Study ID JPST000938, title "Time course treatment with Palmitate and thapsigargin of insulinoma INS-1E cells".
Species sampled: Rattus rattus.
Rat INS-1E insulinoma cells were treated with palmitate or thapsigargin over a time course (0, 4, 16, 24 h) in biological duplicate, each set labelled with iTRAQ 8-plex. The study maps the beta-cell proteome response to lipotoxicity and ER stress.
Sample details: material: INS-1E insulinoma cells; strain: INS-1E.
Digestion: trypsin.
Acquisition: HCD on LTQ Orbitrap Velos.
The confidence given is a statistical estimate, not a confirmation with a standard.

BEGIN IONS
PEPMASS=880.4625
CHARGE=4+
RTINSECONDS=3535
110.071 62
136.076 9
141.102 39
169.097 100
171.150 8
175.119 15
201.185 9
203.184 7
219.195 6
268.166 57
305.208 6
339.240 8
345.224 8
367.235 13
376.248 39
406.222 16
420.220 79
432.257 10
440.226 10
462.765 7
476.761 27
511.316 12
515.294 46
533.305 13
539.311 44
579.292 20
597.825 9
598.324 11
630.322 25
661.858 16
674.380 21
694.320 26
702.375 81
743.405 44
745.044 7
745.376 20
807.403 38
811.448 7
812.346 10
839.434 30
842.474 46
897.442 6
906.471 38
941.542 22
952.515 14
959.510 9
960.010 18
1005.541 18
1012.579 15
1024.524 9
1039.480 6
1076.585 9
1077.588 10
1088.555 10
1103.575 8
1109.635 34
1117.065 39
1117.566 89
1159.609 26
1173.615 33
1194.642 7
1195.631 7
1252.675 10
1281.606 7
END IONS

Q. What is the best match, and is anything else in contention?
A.
- [iTRAQ8plex]-AYYHLLEQVAPRGDEEGIPAVVIDM[Oxidation]SGLR (prob. 0.99)

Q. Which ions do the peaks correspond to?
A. imm(H) (110.07), imm(Y) (136.08), internal AP-CO (141.10), internal AP (169.10), y1 (175.12), internal VAP (268.17), tag ion (305.21), y3 (345.22), internal PAVV (367.24), b1 (376.25), b4 2+ (420.22), y4 (432.26), b5 2+ (476.76), a2 (511.32), y5-CH4SO (515.29), b6 2+ (533.31), b2 (539.31), y5 (579.29), b7 2+ (597.83), b7 2+ 13C (598.32), y6-CH4SO (630.32), b8 2+ (661.86), a3 (674.38), y6 (694.32), b3 (702.38), y7-CH4SO (743.41), b17 3+ (745.04), y7 (807.40), a4 (811.45), b4 (839.43), y8-CH4SO (842.47), y8 (906.47), y9-CH4SO (941.54), b5 (952.52), b14 2+ (959.51), b14 2+ 13C (960.01), y9 (1005.54), y10-CH4SO (1012.58), y10 (1076.59), y10 13C (1077.59), b16 2+ (1088.56), y11-CH4SO (1109.64), b17 2+ (1117.07), b17 2+ 13C (1117.57), y11 (1173.62), b7 (1194.64), b7 13C (1195.63)

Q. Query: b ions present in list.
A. b1, b2, b3, b4, b5, b6, b7, b8, b14, b16 and b17.

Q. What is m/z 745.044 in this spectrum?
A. m/z 745.044 is due to b17 3+, that is, the first 17 residues (AYYHLLEQVAPRGDEEG), charge 3+.

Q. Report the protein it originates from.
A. Lymphocyte cytosolic protein 1 (Lcp1, A0A8I6G984, Rattus norvegicus), residues 390 to 418 (not unique: other genes encoding it, 1).